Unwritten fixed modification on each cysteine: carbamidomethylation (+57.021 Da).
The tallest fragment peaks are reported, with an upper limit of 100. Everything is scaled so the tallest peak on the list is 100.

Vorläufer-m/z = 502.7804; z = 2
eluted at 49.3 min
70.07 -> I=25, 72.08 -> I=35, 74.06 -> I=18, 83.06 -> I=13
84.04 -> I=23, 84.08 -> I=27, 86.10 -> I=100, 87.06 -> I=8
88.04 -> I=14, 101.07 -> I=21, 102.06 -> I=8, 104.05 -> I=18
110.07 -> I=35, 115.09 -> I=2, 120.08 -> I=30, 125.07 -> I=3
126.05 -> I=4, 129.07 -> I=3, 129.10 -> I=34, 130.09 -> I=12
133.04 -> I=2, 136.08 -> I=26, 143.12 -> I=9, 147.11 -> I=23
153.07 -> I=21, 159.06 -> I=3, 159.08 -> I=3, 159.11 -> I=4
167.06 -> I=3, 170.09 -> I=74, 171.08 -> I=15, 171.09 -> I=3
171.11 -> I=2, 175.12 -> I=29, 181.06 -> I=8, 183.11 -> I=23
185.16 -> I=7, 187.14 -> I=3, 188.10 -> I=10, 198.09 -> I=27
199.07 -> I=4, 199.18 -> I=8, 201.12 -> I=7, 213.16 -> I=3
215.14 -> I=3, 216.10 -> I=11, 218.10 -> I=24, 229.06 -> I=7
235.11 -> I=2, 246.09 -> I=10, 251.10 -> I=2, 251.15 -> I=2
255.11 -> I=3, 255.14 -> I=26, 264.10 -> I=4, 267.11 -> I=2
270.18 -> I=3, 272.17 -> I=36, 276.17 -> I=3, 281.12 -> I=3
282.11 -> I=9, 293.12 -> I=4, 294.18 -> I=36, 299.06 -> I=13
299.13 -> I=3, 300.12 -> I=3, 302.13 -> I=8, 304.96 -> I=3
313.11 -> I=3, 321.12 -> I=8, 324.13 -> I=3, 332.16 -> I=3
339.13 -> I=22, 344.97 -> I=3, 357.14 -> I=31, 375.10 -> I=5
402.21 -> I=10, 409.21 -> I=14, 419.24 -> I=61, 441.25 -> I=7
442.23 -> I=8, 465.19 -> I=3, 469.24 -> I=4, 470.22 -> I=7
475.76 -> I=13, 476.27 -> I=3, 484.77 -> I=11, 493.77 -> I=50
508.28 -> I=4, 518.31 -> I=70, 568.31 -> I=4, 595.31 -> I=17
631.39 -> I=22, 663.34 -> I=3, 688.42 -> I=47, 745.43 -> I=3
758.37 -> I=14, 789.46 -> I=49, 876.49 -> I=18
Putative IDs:
1) QSTGLVFPR: 0.99
Modified residues: none | Elemental formula: C45H73N13O13 | Calculated mass: 1003.5451 Da | Precursor mass error: +1.2 ppm | Matched intensity: 54% | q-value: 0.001 | Stretches of unproven order: none
What each peak is: 70.07 is immonium P | 72.08 is immonium V | 74.06 is immonium T | 84.04 is immonium Q-NH3 | 86.10 is immonium L/I | 101.07 is a_1 | 120.08 is immonium F | 143.12 is internal-GL-CO | 159.08 is internal-TG | 171.11 is internal-GL | 175.12 is y_1 | 185.16 is internal-LV-CO | 188.10 is a_2 | 198.09 is b_2-H2O | 199.07 is b_2-NH3 | 213.16 is internal-LV | 216.10 is b_2 | 255.14 is y_2-NH3 | 270.18 is internal-GLV | 272.17 is y_2 | 299.13 is b_3-H2O | 300.12 is b_3-NH3 | 357.14 is b_4-NH3 | 402.21 is y_3-NH3 | 419.24 is y_3 | 469.24 is b_5-H2O | 470.22 is b_5-NH3 | 493.77 is prec-H2O^2 | 518.31 is y_4 | 568.31 is b_6-H2O | 631.39 is y_5 | 688.42 is y_6 | 789.46 is y_7 | 876.49 is y_8

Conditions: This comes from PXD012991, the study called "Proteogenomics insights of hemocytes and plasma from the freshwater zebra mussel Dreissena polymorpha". Origin (species): Dreissena polymorpha. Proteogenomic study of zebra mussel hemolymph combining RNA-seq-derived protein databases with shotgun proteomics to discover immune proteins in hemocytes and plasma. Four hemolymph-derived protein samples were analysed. Digest: trypsin. Measured on Q Exactive.